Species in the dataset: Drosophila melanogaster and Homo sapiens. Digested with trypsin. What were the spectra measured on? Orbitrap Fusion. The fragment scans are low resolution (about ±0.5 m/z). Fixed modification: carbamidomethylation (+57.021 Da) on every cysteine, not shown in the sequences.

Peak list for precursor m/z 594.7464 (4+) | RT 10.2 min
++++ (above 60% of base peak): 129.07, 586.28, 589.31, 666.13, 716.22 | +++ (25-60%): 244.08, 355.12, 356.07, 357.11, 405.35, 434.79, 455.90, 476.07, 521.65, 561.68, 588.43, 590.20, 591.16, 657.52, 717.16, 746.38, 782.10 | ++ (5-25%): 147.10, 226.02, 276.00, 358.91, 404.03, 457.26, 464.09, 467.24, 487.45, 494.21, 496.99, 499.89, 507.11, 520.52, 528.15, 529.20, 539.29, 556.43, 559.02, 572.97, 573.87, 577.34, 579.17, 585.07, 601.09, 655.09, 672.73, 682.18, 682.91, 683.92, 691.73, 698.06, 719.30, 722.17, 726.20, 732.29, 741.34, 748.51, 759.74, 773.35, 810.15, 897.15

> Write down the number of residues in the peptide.
The peptide is 20 residues long.

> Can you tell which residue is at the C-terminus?
Residue: lysine (K).

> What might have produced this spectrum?
1. VSREEDPTMCDEGNTHNCPK, probability 99%

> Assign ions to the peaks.
666.13: y_11^2
716.22: b_6
129.07: y_1-18
586.28: y_10^2
244.08: y_2
717.16: b_6 13C
782.10: y_13^2
404.03: y_3
147.10: y_1
358.91: b_6^2

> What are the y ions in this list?
y1, y2, y3, y10, y11 and y13.

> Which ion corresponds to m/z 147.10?
That's y_1 at m/z 147.10, in other words the last residue (K), charge 1+.

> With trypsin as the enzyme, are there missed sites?
n = 1; after R3.